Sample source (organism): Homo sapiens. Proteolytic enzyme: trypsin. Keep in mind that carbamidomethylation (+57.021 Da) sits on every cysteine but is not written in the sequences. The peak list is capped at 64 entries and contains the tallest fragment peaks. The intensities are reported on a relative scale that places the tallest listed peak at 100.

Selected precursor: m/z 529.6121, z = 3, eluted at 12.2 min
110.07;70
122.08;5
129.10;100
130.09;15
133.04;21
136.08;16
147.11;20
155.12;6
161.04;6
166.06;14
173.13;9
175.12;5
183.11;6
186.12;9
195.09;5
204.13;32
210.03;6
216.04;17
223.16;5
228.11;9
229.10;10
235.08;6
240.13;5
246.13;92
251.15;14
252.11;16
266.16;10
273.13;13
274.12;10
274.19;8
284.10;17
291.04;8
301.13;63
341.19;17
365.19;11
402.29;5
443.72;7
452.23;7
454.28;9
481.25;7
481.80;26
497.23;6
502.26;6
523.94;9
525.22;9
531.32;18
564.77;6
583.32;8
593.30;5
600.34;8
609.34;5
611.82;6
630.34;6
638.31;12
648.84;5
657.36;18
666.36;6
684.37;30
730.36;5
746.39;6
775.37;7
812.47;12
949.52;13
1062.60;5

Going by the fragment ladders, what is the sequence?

Taking the precursor at m/z 529.6121 with its charge of 3+, we get a neutral mass of 1585.814 Da.

y-ion series, C-terminus onward, starting at 19.018 (water plus a proton):
y1 147.11: +128.09 = K
y2 204.13: +57.02 = G
y3 341.19: +137.06 = H
y4 454.28: +113.09 = L/I
y5 583.32: +129.04 = E
y6 684.37: +101.05 = T
y7 812.47: +128.10 = K
y8 949.52: +137.05 = H
y9 1062.60: +113.08 = L/I
Last y -> MH+ (whole peptide): 524.22 = a gap of unknown composition

b series (read from the N-terminus; start 1.007, a proton):
b2 274.12: +273.11 = tentatively C(+57.02) + L/I, or S + W, order unknown
b4 525.22: +251.10 = tentatively H + N, order unknown
b5 638.31: +113.09 = L/I
b6 775.37: +137.06 = H

So far the sequence reads <gap 273.11><gap 251.10>LHKTELHGK, with masses in place of the unread parts. I and L are not distinguished.

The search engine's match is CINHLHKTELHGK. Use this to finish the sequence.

273.11 = C[+57.0215]I (calculated 273.115)
251.10 = NH (calculated 251.102)
Whole peptide: calculated 1585.815 Da, measured 1585.814.

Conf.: 99%
Peak assignments: 129.10 (y1-H2O), 246.13 (a2), 110.07 (Imm-H), 204.13 (y2), 684.37 (y6), 133.04 (a1), 147.11 (y1), 657.36 (y11²⁺), 341.19 (y3), 252.11 (int. NH), 130.09 (y1-NH3), 251.15 (int. HL), 949.52 (y8), 638.31 (b5), 812.47 (y7), 365.19 (int. INH), 266.16 (int. HK), 274.12 (b2), 525.22 (b4), 186.12 (y2-H2O), 523.94 (parent-NH3³⁺), 454.28 (y4), 583.32 (y5), 600.34 (y10²⁺), 775.37 (b6), 452.23 (b7²⁺), 443.72 (b7-NH3²⁺), 497.23 (a4), 666.36 (y6-H2O), 648.84 (y11-NH3²⁺), 223.16 (int. HL-CO), 195.09 (int. HG), 1062.60 (y9)